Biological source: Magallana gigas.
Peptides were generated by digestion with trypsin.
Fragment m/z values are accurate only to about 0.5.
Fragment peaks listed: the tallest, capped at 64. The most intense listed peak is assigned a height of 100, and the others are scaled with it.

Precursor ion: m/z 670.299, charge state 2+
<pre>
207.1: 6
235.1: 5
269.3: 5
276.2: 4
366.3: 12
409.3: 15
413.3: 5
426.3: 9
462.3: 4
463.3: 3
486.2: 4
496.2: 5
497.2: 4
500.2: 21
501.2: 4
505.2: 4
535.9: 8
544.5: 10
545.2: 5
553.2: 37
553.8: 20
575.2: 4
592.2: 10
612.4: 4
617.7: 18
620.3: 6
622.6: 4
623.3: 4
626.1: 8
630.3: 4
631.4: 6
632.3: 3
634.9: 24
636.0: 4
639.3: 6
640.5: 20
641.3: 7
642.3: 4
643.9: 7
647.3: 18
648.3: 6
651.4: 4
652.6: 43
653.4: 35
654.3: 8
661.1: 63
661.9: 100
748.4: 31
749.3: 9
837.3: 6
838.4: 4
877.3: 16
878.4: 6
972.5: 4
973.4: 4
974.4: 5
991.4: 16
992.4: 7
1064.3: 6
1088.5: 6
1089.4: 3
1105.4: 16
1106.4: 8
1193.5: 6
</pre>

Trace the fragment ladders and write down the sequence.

With m/z 670.299 and charge 2+, the precursor has a neutral mass of 1338.583 Da.

y series, read from the C-terminus, beginning at water plus a proton (19.018):
y2 276.2: +257.2 = a gap (could be A + W, or C(+57.02) + P, or E + K/Q, or R + T, in either order)
y3 413.3: +137.1 = H
y4 500.2: +86.9 = S
y5 647.3: +147.1 = F
y6 748.4: +101.1 = T
y7 877.3: +128.9 = E
y8 991.4: +114.1 = N
y9 1105.4: +114.0 = N
What remains between the final y ion and the whole peptide (MH+)? 234.2 = a gap (could be A + Y, or F + S, or H + P, or M(+15.99) + S, in either order)

b series, read from the N-terminus, starting from a proton (1.007):
b2 235.1: +234.1 = a gap (could be A + Y, or F + S, or H + P, or M(+15.99) + S, in either order)
b 592.2: +357.1 = residues left unassigned
b 1064.3: +472.1 = residues left unassigned
b 1193.5: +129.2 = E
The last b ion falls 128.1 short of MH+ minus water, which corresponds to K/Q

What the steps support is <234.1>NNETFSHE(K/Q); they leave the rest open.

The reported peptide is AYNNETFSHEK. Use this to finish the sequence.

234.1 Da is AY, whose residues add up to 234.100.
The peptide's calculated mass is 1338.584 Da.

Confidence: 99%
Interpreted peaks: a2+ = 207.1, b2+ = 235.1, y2+ = 276.2, y3+ = 413.3, y8++ = 496.2, y4+ = 500.2, y4+ 13C = 501.2, y9++ = 553.2, b5-NH3+ = 575.2, b5+ = 592.2, y5-NH3+ = 630.3, y10++ = 634.9, y5+ = 647.3, y5+ 13C = 648.3, prec-H2O++ = 661.1, y6+ = 748.4, y6+ 13C = 749.3, y7+ = 877.3, y7+ 13C = 878.4, y8-NH3+ = 974.4, y8+ = 991.4, y8+ 13C = 992.4, b9+ = 1064.3, y9-NH3+ = 1088.5, y9-NH3+ 13C = 1089.4, y9+ = 1105.4, y9+ 13C = 1106.4, b10+ = 1193.5